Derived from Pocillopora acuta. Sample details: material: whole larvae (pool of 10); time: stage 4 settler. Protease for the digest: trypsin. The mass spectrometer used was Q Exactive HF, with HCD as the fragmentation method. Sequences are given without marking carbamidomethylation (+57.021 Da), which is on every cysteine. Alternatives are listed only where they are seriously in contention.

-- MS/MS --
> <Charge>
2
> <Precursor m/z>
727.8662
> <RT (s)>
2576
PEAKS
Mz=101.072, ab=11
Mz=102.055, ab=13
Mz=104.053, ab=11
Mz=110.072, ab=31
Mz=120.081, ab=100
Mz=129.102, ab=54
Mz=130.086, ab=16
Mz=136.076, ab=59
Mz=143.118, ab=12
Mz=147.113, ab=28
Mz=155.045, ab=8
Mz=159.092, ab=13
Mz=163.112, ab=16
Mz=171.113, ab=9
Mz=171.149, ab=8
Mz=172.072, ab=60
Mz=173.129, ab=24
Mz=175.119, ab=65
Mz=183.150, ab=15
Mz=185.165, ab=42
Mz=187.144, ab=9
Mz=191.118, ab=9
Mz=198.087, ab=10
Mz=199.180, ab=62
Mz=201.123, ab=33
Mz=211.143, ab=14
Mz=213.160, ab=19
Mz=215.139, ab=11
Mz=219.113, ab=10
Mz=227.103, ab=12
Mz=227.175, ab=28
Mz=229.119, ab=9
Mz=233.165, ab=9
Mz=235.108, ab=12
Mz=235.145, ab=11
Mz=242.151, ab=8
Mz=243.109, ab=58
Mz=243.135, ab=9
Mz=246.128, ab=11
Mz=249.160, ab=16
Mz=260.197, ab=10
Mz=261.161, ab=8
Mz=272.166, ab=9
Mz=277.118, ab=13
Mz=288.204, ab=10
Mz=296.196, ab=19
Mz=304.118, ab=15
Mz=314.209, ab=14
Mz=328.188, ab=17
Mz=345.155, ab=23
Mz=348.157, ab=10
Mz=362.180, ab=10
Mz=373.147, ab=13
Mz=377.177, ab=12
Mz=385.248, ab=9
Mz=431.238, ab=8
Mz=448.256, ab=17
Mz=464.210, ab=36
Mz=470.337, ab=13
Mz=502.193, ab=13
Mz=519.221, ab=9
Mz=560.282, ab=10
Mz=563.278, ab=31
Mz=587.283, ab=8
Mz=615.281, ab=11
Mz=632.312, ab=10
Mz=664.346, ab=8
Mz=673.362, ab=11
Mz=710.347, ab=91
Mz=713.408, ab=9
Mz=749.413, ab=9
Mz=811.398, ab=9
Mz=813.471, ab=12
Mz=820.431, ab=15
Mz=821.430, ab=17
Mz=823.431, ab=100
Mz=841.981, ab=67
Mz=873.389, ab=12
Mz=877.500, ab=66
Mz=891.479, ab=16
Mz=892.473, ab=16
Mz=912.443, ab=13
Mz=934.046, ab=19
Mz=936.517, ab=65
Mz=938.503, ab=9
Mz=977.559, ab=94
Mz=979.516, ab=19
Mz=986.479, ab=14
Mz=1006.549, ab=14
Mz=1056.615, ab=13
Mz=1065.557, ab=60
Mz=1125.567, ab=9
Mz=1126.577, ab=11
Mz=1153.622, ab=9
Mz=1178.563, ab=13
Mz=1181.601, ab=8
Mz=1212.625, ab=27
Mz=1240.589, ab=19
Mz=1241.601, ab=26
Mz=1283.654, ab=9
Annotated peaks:
* 175.119 = y1 +R
* 377.177 = y3 +SD
* 464.210 = y4 +S
* 563.278 = y5 +V
* 710.347 = y6 +F
* 823.431 = y7 +I
* 936.517 = y8 +I
* 1065.557 = y9 +E
* 1212.625 = y10 +F
* 1283.654 = y11 +A
* 172.072 = b2 +GN
* 243.109 = b3 +A
* 519.221 = b5 +FE
* 155.045 = b2-NH3
* 373.147 = b4-NH3
* 502.193 = b5-NH3
* 615.281 = b6-NH3
* 348.157 = int. AFE
* 102.055 = imm(E)
* 120.081 = imm(F)
Candidate peptides:
#1 GNAFEIIFVSSDR: 0.99
Modifications: none
Chemical formula: C65H99N17O21
Precursor error: -1.6 ppm
Matched intensity: 36%
Bonds covered: 10 of 12
Measured neutral mass: 1453.718 Da
Order not fixed by the main ion series: G1-N2, S11-D12